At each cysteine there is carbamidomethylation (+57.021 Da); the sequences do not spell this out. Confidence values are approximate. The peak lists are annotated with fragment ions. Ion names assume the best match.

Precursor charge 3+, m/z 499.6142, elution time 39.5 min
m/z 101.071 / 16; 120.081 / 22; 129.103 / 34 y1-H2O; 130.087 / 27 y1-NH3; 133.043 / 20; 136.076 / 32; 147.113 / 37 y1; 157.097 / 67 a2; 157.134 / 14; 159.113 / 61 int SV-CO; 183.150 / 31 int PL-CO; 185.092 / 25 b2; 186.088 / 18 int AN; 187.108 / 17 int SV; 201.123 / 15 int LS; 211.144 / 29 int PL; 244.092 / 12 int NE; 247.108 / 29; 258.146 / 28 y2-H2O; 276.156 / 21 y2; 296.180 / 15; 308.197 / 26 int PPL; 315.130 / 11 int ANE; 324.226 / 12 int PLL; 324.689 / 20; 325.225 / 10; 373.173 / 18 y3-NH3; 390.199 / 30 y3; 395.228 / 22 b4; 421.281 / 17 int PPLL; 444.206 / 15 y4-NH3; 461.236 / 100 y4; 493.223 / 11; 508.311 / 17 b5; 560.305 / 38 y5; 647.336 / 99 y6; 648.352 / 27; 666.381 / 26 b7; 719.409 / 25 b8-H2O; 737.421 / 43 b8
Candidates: {"SPPLLTGALSVANEK": "99%"}
Chemical formula: C66H113N17O22
Calculated mass: 1495.8246 Da
Precursor error: -2.6 ppm
Backbone bonds with an ion: 11 of 14
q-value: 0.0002
Protein match: Ependymin (EPD, B9ELZ0)
Neutral mass: 1495.821 Da

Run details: Source organism: Salmo salar. Conditions of this sample: material: blood serum. Proteins were cut into peptides with trypsin. Mass spectrometer: Q Exactive. Fragmentation method: HCD.